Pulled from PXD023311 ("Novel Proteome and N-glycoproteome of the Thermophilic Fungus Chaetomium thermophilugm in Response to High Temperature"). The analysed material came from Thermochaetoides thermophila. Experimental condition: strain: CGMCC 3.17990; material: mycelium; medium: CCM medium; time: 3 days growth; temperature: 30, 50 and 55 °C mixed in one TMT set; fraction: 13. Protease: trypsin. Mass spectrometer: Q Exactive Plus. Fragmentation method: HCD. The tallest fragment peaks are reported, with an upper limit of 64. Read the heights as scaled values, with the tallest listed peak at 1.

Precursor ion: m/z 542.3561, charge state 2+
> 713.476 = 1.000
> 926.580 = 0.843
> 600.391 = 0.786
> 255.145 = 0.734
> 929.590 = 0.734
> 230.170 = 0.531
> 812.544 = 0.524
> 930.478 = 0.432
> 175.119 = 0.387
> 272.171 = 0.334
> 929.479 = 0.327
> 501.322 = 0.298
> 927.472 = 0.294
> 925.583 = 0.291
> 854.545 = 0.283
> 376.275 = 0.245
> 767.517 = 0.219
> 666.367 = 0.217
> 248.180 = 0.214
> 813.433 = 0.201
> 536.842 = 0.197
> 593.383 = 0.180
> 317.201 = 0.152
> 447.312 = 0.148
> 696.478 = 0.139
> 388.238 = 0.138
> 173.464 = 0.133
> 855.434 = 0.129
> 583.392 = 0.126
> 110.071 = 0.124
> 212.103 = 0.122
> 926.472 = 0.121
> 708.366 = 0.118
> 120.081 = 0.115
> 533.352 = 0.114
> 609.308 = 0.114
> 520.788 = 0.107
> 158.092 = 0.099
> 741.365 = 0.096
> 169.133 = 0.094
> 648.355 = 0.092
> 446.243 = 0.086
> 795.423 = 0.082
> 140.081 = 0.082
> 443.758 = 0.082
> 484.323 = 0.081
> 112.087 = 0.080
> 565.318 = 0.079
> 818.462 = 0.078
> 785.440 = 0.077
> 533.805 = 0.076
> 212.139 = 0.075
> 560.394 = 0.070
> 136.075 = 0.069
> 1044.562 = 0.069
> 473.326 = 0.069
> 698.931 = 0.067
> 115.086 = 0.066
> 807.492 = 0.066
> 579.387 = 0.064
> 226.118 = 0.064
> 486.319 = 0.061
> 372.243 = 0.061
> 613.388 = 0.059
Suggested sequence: (tmt)-SAIVLVPR
Confidence in the match: 0.99
Mods: a TMT 6/10/11-plex tag on the N-terminus
Precursor mass error: -3.5 ppm
Intensity explained: 44%
Cleavages seen: 7 of 7
Measured neutral mass: 1082.698 Da
Marked peaks:
m/z 713.476: b5
m/z 600.391: b4
m/z 255.145: y2-NH3
m/z 230.170: whole tag
m/z 812.544: b6
m/z 175.119: y1
m/z 272.171: y2
m/z 501.322: b3
m/z 767.517: y7
m/z 317.201: b1
m/z 696.478: y6
m/z 388.238: b2
m/z 583.392: y5
m/z 533.352: p-H2O^2
m/z 158.092: y1-NH3
m/z 484.323: y4
m/z 112.087: imm. R-NH3
m/z 473.326: a3
Apparently also in the isolation window: (tmt)-FSTTFPR/2 at m/z 542.80, with b3 565.318, b4 666.367, y6 708.366, b5 813.433